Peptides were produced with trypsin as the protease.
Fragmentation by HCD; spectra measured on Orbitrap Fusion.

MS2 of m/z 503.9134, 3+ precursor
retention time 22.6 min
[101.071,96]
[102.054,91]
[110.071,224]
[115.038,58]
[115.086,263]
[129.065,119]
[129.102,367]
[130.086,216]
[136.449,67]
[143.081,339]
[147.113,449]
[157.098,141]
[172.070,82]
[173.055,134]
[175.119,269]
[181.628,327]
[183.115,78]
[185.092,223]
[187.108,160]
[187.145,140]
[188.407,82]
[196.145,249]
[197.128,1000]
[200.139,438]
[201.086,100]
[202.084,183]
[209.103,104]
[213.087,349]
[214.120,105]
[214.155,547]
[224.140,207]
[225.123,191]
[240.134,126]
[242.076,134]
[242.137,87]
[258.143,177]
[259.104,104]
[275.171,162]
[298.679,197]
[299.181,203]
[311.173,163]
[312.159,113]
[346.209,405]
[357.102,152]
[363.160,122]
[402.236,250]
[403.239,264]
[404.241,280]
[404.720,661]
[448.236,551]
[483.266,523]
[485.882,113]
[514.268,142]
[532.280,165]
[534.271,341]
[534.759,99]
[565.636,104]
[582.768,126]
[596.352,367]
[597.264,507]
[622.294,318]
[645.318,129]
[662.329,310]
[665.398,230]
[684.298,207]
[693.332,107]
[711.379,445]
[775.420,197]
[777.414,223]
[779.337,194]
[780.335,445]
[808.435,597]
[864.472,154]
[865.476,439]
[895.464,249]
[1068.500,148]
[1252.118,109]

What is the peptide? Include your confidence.
QLSNGDSPDIHAQK
How sure: 0.99
Lower-ranked matches: none close

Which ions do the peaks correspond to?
[(404.720, "y7 2+"), (808.435, "y7"), (448.236, "y8 2+"), (214.155, "a2"), (483.266, "y4"), (597.264, "b6-H2O"), (147.113, "y1"), (711.379, "y6"), (346.209, "y3"), (596.352, "y5"), (129.102, "y1-H2O"), (213.087, "internal PD"), (534.271, "internal PDIHA"), (662.329, "internal PDIHAQ"), (895.464, "y8"), (110.071, "H immonium"), (185.092, "internal SP"), (130.086, "y1-NH3"), (684.298, "b7-H2O"), (224.140, "b2-H2O"), (298.679, "y5 2+"), (225.123, "b2-NH3"), (202.084, "internal SN"), (258.143, "y2-NH3"), (311.173, "b3-H2O"), (275.171, "y2"), (157.098, "internal SP-CO"), (173.055, "internal GD"), (582.768, "b11 2+"), (312.159, "b3-NH3"), (209.103, "internal HA"), (259.104, "internal SNG"), (101.071, "a1"), (242.137, "y4 2+"), (172.070, "internal NG")]

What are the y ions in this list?
y1, y2, y3, y4, y5, y6, y7 and y8.